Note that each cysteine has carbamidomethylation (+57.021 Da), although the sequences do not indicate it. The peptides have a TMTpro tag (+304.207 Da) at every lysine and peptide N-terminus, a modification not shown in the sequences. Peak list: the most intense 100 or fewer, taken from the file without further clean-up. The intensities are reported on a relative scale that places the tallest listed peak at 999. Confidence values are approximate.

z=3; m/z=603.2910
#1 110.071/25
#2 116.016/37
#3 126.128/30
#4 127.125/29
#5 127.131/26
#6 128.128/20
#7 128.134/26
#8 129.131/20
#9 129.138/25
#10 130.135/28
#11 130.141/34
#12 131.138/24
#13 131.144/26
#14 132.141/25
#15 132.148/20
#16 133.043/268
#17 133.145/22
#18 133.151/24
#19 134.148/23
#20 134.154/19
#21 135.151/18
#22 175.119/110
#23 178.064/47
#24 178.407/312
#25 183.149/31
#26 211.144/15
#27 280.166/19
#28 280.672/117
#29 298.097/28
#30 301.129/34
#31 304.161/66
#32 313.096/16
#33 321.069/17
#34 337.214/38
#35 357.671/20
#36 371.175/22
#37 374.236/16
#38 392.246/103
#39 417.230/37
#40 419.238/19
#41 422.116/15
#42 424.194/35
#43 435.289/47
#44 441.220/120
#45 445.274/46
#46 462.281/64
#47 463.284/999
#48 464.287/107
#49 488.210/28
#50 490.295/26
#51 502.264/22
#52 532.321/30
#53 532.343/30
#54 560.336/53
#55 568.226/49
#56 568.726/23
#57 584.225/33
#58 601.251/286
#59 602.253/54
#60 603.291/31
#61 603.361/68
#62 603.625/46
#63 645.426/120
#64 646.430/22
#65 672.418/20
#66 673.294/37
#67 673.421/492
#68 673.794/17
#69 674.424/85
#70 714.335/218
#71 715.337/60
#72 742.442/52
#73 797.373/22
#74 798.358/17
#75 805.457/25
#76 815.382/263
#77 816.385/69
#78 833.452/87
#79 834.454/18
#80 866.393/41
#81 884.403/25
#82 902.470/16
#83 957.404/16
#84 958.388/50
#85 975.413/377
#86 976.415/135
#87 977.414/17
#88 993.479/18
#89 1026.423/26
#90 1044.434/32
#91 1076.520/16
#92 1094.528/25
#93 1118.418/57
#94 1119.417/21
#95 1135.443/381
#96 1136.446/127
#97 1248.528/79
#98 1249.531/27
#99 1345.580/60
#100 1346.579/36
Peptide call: SAPLCCTLCHER [99%]
Intensity explained: 85%; Cleavages seen: 11 of 11; Source protein: Interferon regulatory factor 2-binding protein 2 (IRF2BP2, Q7Z5L9); Residues: 501-512; Cleavage: one end was not made by the enzyme; Order not shown by the fragments: none
Interpreted peaks: [(175.12, "y_1"), (304.16, "y_2"), (441.22, "y_3"), (601.25, "y_4"), (301.13, "y_4(2+)"), (714.34, "y_5"), (357.67, "y_5(2+)"), (815.38, "y_6"), (975.41, "y_7"), (488.21, "y_7(2+)"), (1135.44, "y_8"), (568.23, "y_8(2+)"), (1248.53, "y_9"), (1345.58, "y_10"), (673.29, "y_10(2+)"), (392.25, "b_1"), (463.28, "b_2"), (560.34, "b_3"), (673.42, "b_4"), (833.45, "b_5"), (993.48, "b_6"), (1094.53, "b_7"), (424.19, "y_3-NH3"), (584.23, "y_4-NH3"), (797.37, "y_6-H2O"), (798.36, "y_6-NH3"), (957.40, "y_7-H2O"), (958.39, "y_7-NH3"), (1118.42, "y_8-NH3"), (445.27, "b_2-H2O"), (1076.52, "b_7-H2O"), (435.29, "a_2"), (532.34, "a_3"), (645.43, "a_4"), (805.46, "a_5"), (603.29, "precursor(3+)"), (183.15, "internal PL-CO"), (211.14, "internal PL"), (298.10, "internal CH"), (321.07, "internal CC"), (371.18, "internal PLC"), (422.12, "internal CCT"), (110.07, "Imm-H"), (133.04, "Imm-C(cam)"), (126.13, "tag reporter"), (127.13, "tag reporter"), (127.13, "tag reporter"), (128.13, "tag reporter"), (128.13, "tag reporter"), (129.13, "tag reporter"), (129.14, "tag reporter"), (130.14, "tag reporter"), (130.14, "tag reporter"), (131.14, "tag reporter"), (131.14, "tag reporter"), (132.14, "tag reporter"), (132.15, "tag reporter"), (133.15, "tag reporter"), (133.15, "tag reporter"), (134.15, "tag reporter"), (134.15, "tag reporter"), (135.15, "tag reporter"), (464.29, "b_2 13C"), (568.73, "y_8(2+) 13C"), (602.25, "y_4 13C"), (603.63, "precursor(3+) 13C"), (646.43, "a_4 13C"), (673.79, "y_10(2+) 13C"), (674.42, "b_4 13C"), (715.34, "y_5 13C"), (816.39, "y_6 13C"), (834.45, "b_5 13C"), (976.42, "y_7 13C"), (977.41, "y_7 13C2"), (1119.42, "y_8-NH3 13C"), (1136.45, "y_8 13C"), (1249.53, "y_9 13C"), (1346.58, "y_10 13C")]

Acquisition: In terms of species, the sample is from Homo sapiens. Sample conditions: strain: HCT116; material: cell lysate; extract: soluble fraction after 48-58 °C heat gradient; multiplexed treatments: water control, O-acetyl-ADP-ribose, ADP-ribose, nicotinamide, NAD, AMP (1 mM each). Cleavage enzyme: trypsin. Mass spectrometer: Orbitrap Fusion Lumos. Fragmentation method: HCD.